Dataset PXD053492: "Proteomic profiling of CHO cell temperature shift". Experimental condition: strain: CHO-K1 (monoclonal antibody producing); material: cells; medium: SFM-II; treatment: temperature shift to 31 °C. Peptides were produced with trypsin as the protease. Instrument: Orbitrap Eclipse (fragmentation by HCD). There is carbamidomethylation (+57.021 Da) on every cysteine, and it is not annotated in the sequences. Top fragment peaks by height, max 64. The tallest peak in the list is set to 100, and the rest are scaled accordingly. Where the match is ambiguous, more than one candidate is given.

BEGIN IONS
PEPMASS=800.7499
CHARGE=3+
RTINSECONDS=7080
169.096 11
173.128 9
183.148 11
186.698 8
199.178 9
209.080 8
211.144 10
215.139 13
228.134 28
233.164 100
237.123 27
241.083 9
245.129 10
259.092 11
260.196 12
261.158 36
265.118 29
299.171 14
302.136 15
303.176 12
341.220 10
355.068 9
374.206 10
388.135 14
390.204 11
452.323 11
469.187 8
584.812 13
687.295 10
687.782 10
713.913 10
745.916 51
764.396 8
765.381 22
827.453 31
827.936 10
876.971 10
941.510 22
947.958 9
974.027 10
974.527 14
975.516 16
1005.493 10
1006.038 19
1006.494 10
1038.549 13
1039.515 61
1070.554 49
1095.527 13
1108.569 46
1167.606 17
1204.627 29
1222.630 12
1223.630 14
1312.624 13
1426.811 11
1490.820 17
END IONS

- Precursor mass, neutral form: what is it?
  The calculation (m/z − 1.00728) × 3 returns 2399.228 Da.

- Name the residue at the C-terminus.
  Lysine, i.e. K.

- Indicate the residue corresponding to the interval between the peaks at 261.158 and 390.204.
  With a residue mass of 129.043, glutamate (E) matches the gap of 129.046.

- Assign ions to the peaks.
  260.196 y2
1039.515 y9
1167.606 y10
1490.820 y13
745.916 y13^2
827.453 y14^2
876.971 y15^2
941.510 y16^2
1006.038 y17^2
1070.554 y18^2
261.158 b2
390.204 b3
1006.494 b17^2
975.516 y9-CH4SO
713.913 y13-CH4SO^2
974.027 y17-CH4SO^2
1038.549 y18-CH4SO^2
233.164 a2
183.148 PL-CO internal
211.144 PL internal
241.083 EE-H2O internal
259.092 EE internal
374.206 YPL internal
388.135 EEE internal
452.323 PLLK internal
974.527 y17-CH4SO^2 iso1

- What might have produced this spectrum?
  FLEEEVYPLLKPYGSVM(ox)ELK
Match confidence: near certain

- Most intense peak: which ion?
  What appears at m/z 233.164 is a2, namely the first 2 residues (FL), charge 1+, minus CO.

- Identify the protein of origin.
  Adenylosuccinate lyase (ADSL, D0UZH8), residues 460 to 479 (not unique: other genes encoding it, 4).

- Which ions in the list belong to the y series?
  y2, y9, y10, y13, y14, y15, y16, y17 and y18.